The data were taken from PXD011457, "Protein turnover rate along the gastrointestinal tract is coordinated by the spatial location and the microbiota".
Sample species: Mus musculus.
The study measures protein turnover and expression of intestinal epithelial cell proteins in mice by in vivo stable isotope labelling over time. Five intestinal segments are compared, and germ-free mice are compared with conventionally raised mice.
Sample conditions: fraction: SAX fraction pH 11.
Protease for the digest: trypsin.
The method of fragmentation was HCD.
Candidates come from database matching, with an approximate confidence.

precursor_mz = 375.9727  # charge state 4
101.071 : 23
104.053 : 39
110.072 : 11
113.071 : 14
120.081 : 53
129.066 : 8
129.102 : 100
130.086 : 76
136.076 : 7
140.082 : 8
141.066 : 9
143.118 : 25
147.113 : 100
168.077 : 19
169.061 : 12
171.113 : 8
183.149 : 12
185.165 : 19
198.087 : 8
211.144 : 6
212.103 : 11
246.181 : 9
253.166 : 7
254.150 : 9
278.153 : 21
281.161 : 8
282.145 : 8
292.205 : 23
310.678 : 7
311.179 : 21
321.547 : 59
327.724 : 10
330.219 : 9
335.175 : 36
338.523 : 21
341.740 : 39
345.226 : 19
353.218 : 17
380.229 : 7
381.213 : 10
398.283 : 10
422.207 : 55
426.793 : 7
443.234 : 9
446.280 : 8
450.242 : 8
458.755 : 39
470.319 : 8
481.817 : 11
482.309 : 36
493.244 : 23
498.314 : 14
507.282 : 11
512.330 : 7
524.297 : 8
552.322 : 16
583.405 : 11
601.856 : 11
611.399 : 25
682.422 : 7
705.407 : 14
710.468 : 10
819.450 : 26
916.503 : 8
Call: QGLVIRKGGVASGMK - near certain, 99%
PTMs: none; Formula: C64H117N21O18S; Mass error: +0.7 ppm; Matched intensity: 44%; Protein: Villin-1 (Vil1, Q62468); Position in protein: 113-127; Measured neutral mass: 1499.862 Da
Annotation: a1 (101.071), imm(M) (104.053), y1-H2O (129.102), y1-NH3 (130.086), y1 (147.113), b2-H2O (168.077), b2-NH3 (169.061), y2 (278.153), b3-H2O (281.161), b3-NH3 (282.145), y3 (335.175), b4-H2O (380.229), b4-NH3 (381.213), y4 (422.207), b9-H2O++ (446.280), y5 (493.244), y11++ (552.322), y12++ (601.856)